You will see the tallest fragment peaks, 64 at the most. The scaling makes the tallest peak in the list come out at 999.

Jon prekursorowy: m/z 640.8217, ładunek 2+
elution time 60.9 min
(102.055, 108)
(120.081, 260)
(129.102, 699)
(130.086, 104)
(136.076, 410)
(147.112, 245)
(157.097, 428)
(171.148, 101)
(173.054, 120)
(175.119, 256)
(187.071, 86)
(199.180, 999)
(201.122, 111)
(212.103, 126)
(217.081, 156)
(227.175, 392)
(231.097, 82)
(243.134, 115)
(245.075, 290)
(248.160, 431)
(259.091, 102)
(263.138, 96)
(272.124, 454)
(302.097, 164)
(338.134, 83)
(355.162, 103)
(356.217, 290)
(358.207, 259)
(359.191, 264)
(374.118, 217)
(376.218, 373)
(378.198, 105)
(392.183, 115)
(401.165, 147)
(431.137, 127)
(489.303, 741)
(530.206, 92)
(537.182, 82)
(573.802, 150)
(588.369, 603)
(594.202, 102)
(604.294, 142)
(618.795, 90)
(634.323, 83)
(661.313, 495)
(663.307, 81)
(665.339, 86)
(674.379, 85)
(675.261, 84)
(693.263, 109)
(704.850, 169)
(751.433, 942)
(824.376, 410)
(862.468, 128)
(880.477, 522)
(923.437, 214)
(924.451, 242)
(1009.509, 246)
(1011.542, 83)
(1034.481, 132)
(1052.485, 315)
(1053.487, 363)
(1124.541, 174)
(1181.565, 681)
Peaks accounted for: 147.112 y1 +K, 248.160 y2 +T, 376.218 y3 +Q, 489.303 y4 +L, 588.369 y5 +V, 751.433 y6 +Y, 880.477 y7 +E, 1009.509 y8 +E, 1124.541 y9 +D, 1181.565 y10 +G, 157.097 b2 +VG, 272.124 b3 +D, 401.165 b4 +E, 530.206 b5 +E, 693.263 b6 +Y, 130.086 y1-NH3, 358.207 y3-H2O, 359.191 y3-NH3, 862.468 y7-H2O, 675.261 b6-H2O, 129.102 a2, 173.054 internal-GD, 217.081 internal-DE-CO, 231.097 internal-EE-CO, 245.075 internal-DE, 259.091 internal-EE, 263.138 internal-YV, 302.097 internal-GDE, 374.118 internal-DEE, 392.183 internal-EYV, 431.137 internal-GDEE, 537.182 internal-DEEY, 102.055 immonium E, 136.076 immonium Y
What it could be:
1. VGDEEYVLQTK (prob. 99%)
Modifications: none
Molecular formula: C56H89N13O21
Intensity explained: 61%
Backbone bonds with an ion: 10 of 10
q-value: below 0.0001
Protein match: 4-deoxy-L-threo-5-hexosulose-uronate ketol-isomerase (kduI, A0ABM5LXV4)
Location: 89-99
Order taken from the database: none
Likely co-fragmented peptide: IIEVYGPESSGK (2+, m/z 639.83): 227.175 b2, 356.217 b3, 378.198 y4, 604.294 y6, 661.313 y7, 824.376 y8, 1052.485 y10

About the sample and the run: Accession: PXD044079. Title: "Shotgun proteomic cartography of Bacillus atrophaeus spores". Source organism: Bacillus atrophaeus ATCC 9372. Sample conditions: strain: ATCC 9372; material: spores; extract: SDS-PAGE single band, trypsin digest. Protein cleavage by trypsin. Acquisition instrument: Q Exactive HF.